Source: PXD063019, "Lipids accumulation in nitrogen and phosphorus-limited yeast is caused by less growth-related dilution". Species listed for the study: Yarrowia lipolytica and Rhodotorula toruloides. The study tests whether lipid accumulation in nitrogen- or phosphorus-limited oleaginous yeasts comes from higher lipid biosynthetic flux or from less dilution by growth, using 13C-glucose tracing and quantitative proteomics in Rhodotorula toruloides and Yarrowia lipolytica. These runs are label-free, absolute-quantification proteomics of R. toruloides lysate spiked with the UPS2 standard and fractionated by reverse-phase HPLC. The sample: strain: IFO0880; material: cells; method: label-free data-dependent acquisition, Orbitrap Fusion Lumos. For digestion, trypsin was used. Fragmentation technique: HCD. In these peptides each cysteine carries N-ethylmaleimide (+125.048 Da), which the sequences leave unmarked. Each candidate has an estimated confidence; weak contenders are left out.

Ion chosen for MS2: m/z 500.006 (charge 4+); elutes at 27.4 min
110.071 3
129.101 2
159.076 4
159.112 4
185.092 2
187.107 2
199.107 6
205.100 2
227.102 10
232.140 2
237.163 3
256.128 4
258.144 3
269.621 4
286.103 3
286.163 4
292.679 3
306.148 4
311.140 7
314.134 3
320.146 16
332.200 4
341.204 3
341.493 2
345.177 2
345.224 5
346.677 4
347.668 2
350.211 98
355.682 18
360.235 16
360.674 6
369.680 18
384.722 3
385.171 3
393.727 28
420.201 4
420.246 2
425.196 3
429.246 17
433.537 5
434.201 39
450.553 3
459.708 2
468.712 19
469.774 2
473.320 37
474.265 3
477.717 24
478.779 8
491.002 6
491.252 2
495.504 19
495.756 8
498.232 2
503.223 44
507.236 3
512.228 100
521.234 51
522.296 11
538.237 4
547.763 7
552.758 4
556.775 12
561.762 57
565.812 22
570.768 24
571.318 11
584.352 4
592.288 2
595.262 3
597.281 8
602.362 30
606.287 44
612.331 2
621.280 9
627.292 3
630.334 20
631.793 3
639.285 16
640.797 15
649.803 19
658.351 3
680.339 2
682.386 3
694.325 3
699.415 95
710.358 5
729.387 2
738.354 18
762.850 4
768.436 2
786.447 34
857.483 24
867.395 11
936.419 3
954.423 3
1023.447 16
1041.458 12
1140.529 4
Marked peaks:
| m/z | ion |
|---|---|
| 110.071 | imm. H |
| 129.101 | y1-H2O |
| 159.076 | int. AS |
| 159.112 | int. SV-CO |
| 185.092 | int. SP |
| 187.107 | int. SV |
| 199.107 | int. PE-CO |
| 205.100 | b3++ |
| 227.102 | int. PE |
| 237.163 | y4++ |
| 256.128 | int. ASP |
| 258.144 | int. SVA |
| 269.621 | b4++ |
| 292.679 | y5-H2O++ |
| 311.140 | b5-H2O++ |
| 314.134 | int. SPE |
| 320.146 | b5++ |
| 341.204 | y6-H2O++ |
| 345.177 | int. SSVA |
| 350.211 | y6++ |
| 360.235 | y3 |
| 360.674 | b6-H2O++ |
| 369.680 | b6++ |
| 384.722 | y7-H2O++ |
| 385.171 | int. ASPE |
| 393.727 | y7++ |
| 425.196 | b7-H2O++ |
| 429.246 | y8++ |
| 433.537 | b12+++ |
| 434.201 | b7++ |
| 468.712 | b8-H2O++ |
| 469.774 | y9-H2O++ |
| 473.320 | y4 |
| 477.717 | b8++ |
| 478.779 | y9++ |
| 495.504 | p-H2O++++ |
| 495.756 | p-H2O++++ 13C |
| 512.228 | b9-H2O++ |
| 521.234 | b9++ |
| 522.296 | y10++ |
| 538.237 | b4 |
| 561.762 | b10-H2O++ |
| 565.812 | y11++ |
| 570.768 | b10++ |
| 584.352 | y5-H2O |
| 597.281 | b11-H2O++ |
| 602.362 | y5 |
| 606.287 | b11++ |
| 621.280 | b5-H2O |
| 630.334 | y12++ |
| 639.285 | b5 |
| 640.797 | b12-H2O++ |
| 649.803 | b12++ |
| 682.386 | y6-NH3 |
| 699.415 | y6 |
| 710.358 | a6 |
| 738.354 | b6 |
| 762.850 | b14++ |
| 768.436 | y7-H2O |
| 786.447 | y7 |
| 857.483 | y8 |
| 867.395 | b7 |
| 936.419 | b8-H2O |
| 954.423 | b8 |
| 1023.447 | b9-H2O |
| 1041.458 | b9 |
| 1140.529 | b10 |
What it could be:
1. HRDETVESSVASPEIGRK: 99%
PTMs: none | Molecular formula: C82H137N27O31 | Matched intensity: 86% | Bonds covered: 13 of 17 | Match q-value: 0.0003 | Precursor neutral mass: 1995.995 Da | Residues whose order the peaks leave open: H1-D3, G16-K18